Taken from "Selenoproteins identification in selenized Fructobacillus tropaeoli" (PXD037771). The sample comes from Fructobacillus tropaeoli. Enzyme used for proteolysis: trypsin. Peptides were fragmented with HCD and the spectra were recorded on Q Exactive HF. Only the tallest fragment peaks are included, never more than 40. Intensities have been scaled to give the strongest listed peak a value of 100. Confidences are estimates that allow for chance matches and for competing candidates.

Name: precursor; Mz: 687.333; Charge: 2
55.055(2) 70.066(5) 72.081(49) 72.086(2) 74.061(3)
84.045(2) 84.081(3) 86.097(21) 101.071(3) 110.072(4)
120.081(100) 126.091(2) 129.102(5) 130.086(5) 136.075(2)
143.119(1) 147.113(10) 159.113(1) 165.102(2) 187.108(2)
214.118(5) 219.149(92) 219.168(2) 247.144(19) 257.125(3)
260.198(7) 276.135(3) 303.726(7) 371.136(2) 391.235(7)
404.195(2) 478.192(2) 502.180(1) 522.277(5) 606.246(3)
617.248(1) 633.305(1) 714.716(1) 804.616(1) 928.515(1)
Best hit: FVSDFQQMMIK
Estimated probability: 99%
Mods: none
Elemental formula: C62H96N14O17S2
Intensity explained: 88%
Bonds covered: 5 of 10
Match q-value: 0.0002
Organism: Fructobacillus tropaeoli
Neutral mass: 1372.651 Da
Stretches of unproven order: F1-V2, S3-Q7
Peak labels:
immonium V	72.081
immonium Q-NH3	84.045
immonium K-NH3	84.081
immonium L/I	86.097
immonium Q	101.071
immonium F	120.081
y_1-H2O	129.102
y_1-NH3	130.086
y_1	147.113
internal VS-CO	159.113
internal VS	187.108
a_2	219.149
b_2	247.144
internal QQ	257.125
y_2	260.198
internal FQ	276.135
y_3	391.235
internal FQQ	404.195
internal SDFQ	478.192
y_4	522.277
y_5-NH3	633.305